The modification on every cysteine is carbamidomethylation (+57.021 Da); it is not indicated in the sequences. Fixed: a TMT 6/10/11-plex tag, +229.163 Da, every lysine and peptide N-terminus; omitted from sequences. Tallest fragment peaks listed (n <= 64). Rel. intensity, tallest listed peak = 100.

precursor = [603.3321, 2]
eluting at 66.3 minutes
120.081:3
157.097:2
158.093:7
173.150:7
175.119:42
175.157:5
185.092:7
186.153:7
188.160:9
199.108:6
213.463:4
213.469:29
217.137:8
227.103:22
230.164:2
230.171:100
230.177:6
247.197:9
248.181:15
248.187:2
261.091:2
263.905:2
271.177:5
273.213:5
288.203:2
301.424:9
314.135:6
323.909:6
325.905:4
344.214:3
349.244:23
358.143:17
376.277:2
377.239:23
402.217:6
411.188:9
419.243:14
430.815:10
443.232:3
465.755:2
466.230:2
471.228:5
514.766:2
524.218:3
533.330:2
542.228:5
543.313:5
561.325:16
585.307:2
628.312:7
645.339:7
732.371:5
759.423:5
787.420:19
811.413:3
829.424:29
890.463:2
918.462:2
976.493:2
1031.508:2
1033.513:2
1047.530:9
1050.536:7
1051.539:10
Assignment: FPSPEMIR
Probability: 0.99
Modified residues: only the fixed ones | Theoretical neutral mass: 1204.6477 Da | Cleavages seen: 6 of 7 | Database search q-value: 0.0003
What each peak is: Imm-F = 120.081, y1-NH3 = 158.093, y1 = 175.119, intact tag = 230.171, y2-NH3 = 271.177, y2 = 288.203, internal-SPE = 314.135, a1 = 349.244, internal-PEM = 358.143, b1 = 377.239, y3-NH3 = 402.217, internal-PSPE = 411.188, y3 = 419.243, internal-PEMI = 471.228, a3 = 533.330, internal-PSPEM = 542.228, b3-H2O = 543.313, b3 = 561.325, y5-NH3 = 628.312, y5 = 645.339, y6 = 732.371, a5 = 759.423, b5 = 787.420, y7-H2O = 811.413, y7 = 829.424, a6 = 890.463, b6 = 918.462

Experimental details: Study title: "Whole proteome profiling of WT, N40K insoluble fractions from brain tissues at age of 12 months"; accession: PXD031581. Material from Mus musculus was analysed. Hippocampus extracted with RIPA; insoluble pellet in 8 M urea/2% SDS, in-gel digestion, TMT labeling, basic pH RP-HPLC into 80 fractions, 2.5 h C18 nanoLC gradient, Q Exactive HF data-dependent MS/MS. Recorded for this sample: run type: fraction series; material: hippocampus; time: 12 months of age; extract: RIPA-insoluble fraction (8 M urea, 2% SDS); tmt mix: wild type and N40K transgenic; fraction: 15. The digestion used trypsin. Instrument: Q Exactive HF (fragmentation by HCD).